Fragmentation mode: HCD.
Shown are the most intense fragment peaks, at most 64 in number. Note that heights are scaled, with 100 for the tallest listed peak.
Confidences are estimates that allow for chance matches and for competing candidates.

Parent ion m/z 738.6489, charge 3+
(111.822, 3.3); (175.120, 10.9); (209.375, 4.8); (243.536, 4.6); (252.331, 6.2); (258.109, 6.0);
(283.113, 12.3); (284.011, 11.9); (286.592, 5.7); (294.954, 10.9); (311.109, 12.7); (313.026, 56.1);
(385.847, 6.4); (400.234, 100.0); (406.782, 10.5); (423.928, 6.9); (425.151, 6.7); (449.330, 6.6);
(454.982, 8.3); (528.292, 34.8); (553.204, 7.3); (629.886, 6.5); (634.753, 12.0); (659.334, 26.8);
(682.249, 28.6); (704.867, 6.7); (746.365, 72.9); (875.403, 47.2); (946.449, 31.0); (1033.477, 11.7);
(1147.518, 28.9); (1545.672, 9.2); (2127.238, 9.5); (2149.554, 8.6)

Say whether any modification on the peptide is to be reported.
Yes - oxidation on M1.

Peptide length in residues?
Peptide length = 18 residues.

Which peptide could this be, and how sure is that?
M[Oxidation]YNQEQQENSAESMQPQR - 0.99

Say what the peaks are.
175.120 = y1 | 258.109 = int(QE) | 283.113 = a2 | 311.109 = b2 | 400.234 = y3 | 425.151 = b3 | 528.292 = y4 | 553.204 = b4 | 659.334 = y5 | 682.249 = b5 | 746.365 = y6 | 875.403 = y7 | 946.449 = y8 | 1033.477 = y9 | 1147.518 = y10